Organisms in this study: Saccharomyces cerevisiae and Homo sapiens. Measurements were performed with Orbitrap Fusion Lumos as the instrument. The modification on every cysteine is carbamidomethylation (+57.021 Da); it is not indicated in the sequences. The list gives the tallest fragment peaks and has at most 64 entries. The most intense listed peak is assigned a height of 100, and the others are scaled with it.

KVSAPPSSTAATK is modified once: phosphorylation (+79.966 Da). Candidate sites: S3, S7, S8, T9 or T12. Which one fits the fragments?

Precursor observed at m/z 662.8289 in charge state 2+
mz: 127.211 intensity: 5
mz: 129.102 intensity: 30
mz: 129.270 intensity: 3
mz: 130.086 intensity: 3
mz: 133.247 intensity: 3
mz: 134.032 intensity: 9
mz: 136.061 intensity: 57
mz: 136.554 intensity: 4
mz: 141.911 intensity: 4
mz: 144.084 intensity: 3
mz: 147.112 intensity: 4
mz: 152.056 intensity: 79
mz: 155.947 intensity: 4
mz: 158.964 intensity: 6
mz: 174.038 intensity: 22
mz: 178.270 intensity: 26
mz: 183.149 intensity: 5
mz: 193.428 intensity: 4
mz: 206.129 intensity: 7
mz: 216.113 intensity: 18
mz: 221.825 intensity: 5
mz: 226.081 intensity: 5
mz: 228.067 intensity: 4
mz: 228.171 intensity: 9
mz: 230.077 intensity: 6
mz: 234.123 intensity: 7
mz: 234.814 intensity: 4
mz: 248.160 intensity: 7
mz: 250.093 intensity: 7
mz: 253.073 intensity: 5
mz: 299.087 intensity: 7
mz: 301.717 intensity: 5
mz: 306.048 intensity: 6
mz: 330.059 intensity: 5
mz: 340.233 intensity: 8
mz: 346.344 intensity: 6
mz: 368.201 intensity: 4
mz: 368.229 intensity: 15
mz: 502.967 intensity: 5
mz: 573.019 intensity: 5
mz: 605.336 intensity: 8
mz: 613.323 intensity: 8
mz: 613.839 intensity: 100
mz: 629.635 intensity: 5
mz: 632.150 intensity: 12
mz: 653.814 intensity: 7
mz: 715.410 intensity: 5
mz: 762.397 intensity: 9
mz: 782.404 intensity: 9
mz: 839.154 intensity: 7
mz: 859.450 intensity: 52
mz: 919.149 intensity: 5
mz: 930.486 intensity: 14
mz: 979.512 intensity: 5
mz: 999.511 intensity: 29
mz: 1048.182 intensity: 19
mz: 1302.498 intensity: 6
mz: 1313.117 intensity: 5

Supporting ion data: y8 at 762.397, y9 at 859.450 and y10 at 930.486. Fit: S3, not S7. What is seen for y8 at 762.397, y9 at 859.450 and y10 at 930.486 fits S3 and does not fit S8. Evidence: y8 at 762.397, y9 at 859.450 and y10 at 930.486. Fits S3. Does not fit T9. Site assignment: S3 (KVS[+79.9663]APPSSTAATK).

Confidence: very high
Fragment ions: 613.839: precursor-H3PO4++; 859.450: y9; 129.102: y1-H2O; 999.511: y11-H3PO4; 368.229: b4-H3PO4; 930.486: y10; 228.171: b2; 762.397: y8; 248.160: y2; 979.512: b11-H3PO4; 147.112: y1; 130.086: y1-NH3